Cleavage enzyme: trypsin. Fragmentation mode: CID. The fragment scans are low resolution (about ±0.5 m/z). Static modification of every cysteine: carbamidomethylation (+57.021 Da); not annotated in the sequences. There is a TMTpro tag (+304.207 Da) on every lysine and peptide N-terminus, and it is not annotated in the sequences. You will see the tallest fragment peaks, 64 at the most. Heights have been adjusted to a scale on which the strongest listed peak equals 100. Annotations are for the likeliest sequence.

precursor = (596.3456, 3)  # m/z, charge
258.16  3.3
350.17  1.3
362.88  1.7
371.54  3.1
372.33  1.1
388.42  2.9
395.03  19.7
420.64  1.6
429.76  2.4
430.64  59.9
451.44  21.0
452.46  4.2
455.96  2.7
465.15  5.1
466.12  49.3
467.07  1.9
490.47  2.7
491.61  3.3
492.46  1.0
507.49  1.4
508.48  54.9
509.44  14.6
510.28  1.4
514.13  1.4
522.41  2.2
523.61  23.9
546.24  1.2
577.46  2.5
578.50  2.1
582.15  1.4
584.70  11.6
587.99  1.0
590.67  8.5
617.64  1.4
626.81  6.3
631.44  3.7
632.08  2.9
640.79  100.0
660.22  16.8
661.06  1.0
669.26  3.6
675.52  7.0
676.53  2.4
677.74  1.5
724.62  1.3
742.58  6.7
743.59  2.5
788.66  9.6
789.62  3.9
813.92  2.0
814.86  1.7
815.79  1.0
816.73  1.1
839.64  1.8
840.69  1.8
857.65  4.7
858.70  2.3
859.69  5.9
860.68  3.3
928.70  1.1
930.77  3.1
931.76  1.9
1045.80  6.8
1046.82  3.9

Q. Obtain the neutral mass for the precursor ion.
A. First m/z − 1.00728, then × 3: 1786.015 Da.

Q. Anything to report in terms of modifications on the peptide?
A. No modification to report.

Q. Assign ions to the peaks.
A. 395.03: b5++, 430.64: b6++, 451.44: y1, 452.46: y1 isotope, 455.96: y6-H2O++, 466.12: b7++, 490.47: y2-H2O, 508.48: y2, 509.44: y2 isotope, 523.61: b8++, 577.46: y3-H2O, 590.67: prec-H2O+++, 631.44: b10-H2O++, 640.79: b10++, 660.22: b11-H2O++, 675.52: b4, 676.53: b4 isotope, 742.58: y4, 743.59: y4 isotope, 788.66: b5, 789.62: b5 isotope, 857.65: y5, 858.70: y5 isotope, 859.69: b6, 860.68: b6 isotope, 930.77: b7, 931.76: b7 isotope, 1045.80: b8, 1046.82: b8 isotope

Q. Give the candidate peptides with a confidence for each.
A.
1. AADLLAADFSGK 0.99